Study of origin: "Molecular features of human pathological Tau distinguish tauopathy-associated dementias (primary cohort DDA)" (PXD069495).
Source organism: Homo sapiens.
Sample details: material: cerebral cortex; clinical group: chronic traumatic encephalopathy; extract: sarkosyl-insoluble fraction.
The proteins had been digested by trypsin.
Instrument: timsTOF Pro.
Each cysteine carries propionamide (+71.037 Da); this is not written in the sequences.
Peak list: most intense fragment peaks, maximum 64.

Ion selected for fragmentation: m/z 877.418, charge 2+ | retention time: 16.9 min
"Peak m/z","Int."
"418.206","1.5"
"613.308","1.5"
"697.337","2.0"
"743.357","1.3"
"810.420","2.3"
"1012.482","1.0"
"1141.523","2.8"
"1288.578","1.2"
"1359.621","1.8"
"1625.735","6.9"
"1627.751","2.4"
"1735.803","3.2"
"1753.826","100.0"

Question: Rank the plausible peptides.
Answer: KHEAFESDLAAHQDR
Probability correct: 99%

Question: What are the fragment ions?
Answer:
418.206 y3 +QDR
697.337 y6 +AAH
810.420 y7 +L
1012.482 y9 +SD
1141.523 y10 +E
1288.578 y11 +F
1359.621 y12 +A
1625.735 y14 +HE
613.308 b5
1753.826 parent